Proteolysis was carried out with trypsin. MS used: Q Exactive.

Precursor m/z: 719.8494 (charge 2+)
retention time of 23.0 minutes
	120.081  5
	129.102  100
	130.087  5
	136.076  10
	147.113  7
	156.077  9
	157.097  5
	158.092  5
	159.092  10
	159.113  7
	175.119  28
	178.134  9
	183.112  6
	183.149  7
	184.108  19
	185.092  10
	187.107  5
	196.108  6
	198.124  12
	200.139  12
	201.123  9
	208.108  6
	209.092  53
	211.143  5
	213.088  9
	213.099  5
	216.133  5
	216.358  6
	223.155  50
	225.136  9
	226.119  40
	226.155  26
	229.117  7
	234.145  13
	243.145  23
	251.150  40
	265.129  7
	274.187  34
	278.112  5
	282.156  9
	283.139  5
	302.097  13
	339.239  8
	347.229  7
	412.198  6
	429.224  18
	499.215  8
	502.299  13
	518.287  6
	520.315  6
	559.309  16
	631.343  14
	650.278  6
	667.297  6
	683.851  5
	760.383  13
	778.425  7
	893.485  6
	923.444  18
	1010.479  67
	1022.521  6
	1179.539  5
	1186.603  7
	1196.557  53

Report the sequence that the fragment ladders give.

Precursor at m/z 719.8494 and 2+, hence neutral mass 1437.684 Da.

y-ion ladder, read starting at the C-terminus, from H2O plus a proton (19.018):
y1 175.119: +156.101 = R
y2 274.187: +99.068 = V
y4 502.299: +228.112 = perhaps D + L/I, or E + V, or M + P (order unknown)
y5 631.343: +129.044 = E
y6 760.383: +129.040 = E
y7 923.444: +163.061 = Y
y8 1010.479: +87.035 = S
y9 1196.557: +186.078 = W
Spacing between the final y ion and MH+: 242.13 = perhaps E + L/I, or K + N (order unknown)

From the N-terminus, the b series, with one proton (1.007) as its origin:
b2 243.145: +242.138 = perhaps E + L/I, or K + N (order unknown)
b3 429.224: +186.079 = W

That gives [242.138 Da]WSYEE[228.112 Da]VR; these steps do not settle the rest.

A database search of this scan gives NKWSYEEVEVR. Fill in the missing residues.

NK weighs 242.138, for the gap of 242.138.
VE weighs 228.111, for the gap of 228.112.
The whole peptide comes to 1437.689 Da, against 1437.684 measured.

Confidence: almost certain
Assignments:
  136.076 imm Y
  158.092 y1-NH3
  159.092 imm W
  175.119 y1
  225.136 b2-H2O
  226.119 b2-NH3
  243.145 b2
  274.187 y2
  412.198 b3-NH3
  429.224 b3
  502.299 y4
  631.343 y5
  760.383 y6
  923.444 y7
  1010.479 y8
  1179.539 y9-NH3
  1196.557 y9